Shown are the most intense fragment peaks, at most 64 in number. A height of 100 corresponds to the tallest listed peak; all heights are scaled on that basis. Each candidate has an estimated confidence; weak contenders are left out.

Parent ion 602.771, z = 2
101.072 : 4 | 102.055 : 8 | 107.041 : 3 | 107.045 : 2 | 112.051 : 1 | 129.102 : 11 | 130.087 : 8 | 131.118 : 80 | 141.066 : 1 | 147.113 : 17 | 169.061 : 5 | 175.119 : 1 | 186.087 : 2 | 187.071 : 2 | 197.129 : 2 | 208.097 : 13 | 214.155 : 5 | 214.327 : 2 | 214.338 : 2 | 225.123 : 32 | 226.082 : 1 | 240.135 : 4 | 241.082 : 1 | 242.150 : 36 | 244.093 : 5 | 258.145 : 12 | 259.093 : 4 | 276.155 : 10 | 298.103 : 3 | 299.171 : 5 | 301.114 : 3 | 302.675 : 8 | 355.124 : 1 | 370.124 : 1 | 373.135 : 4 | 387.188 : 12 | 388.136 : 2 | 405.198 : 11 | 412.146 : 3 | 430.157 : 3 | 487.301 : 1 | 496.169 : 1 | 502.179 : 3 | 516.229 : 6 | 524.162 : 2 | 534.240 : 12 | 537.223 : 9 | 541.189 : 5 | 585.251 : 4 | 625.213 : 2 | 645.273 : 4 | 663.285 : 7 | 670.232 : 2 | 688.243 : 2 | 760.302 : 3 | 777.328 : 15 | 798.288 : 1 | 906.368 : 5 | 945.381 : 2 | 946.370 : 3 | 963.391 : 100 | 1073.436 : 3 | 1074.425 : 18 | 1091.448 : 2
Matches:
* LQGENEEEEK (prob. 99%)
Elemental formula: C48H77N13O23 | Calculated mass: 1203.5255 Da | Explained intensity: 73% | Backbone bonds with an ion: 9 of 9 | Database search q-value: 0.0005 | Order not shown by the fragments: none
What each peak is: 101.072 Q immonium, 102.055 E immonium, 129.102 y1-H2O, 130.087 y1-NH3, 147.113 y1, 169.061 int(GE-H2O), 186.087 int(QG), 187.071 int(GE), 214.155 a2, 225.123 b2-NH3, 226.082 int(EN-H2O), 241.082 int(EE-H2O), 242.150 b2, 244.093 int(EN), 258.145 y2-H2O, 259.093 int(EE), 276.155 y2, 299.171 b3, 301.114 int(GEN), 355.124 int(ENE-H2O), 370.124 int(EEE-H2O), 373.135 int(ENE), 387.188 y3-H2O, 388.136 int(EEE), 405.198 y3, 430.157 int(GENE), 502.179 int(ENEE), 516.229 y4-H2O, 534.240 y4, 537.223 y9-H2O++, 645.273 y5-H2O, 663.285 y5, 760.302 y6-NH3, 777.328 y6, 906.368 y7, 945.381 y8-H2O, 946.370 y8-NH3, 963.391 y8, 1073.436 y9-H2O, 1074.425 y9-NH3, 1091.448 y9

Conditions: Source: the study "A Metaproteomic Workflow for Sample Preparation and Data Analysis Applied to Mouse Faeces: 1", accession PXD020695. Sample details: organism: mouse gut metagenome; material: faeces. Peptides were produced with trypsin as the protease. Fragmentation was carried out by HCD, with Q Exactive HF as the instrument.